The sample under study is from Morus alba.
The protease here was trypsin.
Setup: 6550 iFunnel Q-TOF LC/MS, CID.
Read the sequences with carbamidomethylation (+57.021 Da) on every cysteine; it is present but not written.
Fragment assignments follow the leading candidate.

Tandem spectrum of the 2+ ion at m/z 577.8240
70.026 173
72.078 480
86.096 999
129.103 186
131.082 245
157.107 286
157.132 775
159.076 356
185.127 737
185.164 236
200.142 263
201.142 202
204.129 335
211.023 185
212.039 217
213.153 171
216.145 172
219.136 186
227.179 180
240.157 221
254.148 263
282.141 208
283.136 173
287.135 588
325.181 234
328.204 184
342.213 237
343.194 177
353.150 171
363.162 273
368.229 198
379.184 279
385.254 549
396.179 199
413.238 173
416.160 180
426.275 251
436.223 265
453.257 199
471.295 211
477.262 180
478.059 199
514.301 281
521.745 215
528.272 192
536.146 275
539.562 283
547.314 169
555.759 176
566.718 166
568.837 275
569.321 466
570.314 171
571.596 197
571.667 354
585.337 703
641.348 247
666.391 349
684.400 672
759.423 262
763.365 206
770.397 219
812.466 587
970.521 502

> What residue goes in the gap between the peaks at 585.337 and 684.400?
The two peaks differ by 99.063; this matches valine (V), residue mass 99.068.

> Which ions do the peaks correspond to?
385.254 → y3 +PLR
514.301 → y4 +E
585.337 → y5 +A
684.400 → y6 +V
812.466 → y7 +Q
970.521 → y9 +GT
185.127 → b2 +AL
343.194 → b4 +GT
570.314 → b6 +QV
641.348 → b7 +A
770.397 → b8 +E
157.107 → y1-H2O
368.229 → y3-NH3
666.391 → y6-H2O
477.262 → y9-NH3^2
325.181 → b4-H2O
157.132 → a2
569.321 → precursor-NH3^2
131.082 → internal GT-CO
159.076 → internal GT
287.135 → internal GTQ
72.078 → imm. V
86.096 → imm. L/I

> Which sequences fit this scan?
ALGTQVAEPLR, 0.90

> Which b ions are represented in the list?
b2, b4, b6, b7 and b8.

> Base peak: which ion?
The ion imm. L/I accounts for m/z 86.096: the immonium ion of leucine or isoleucine.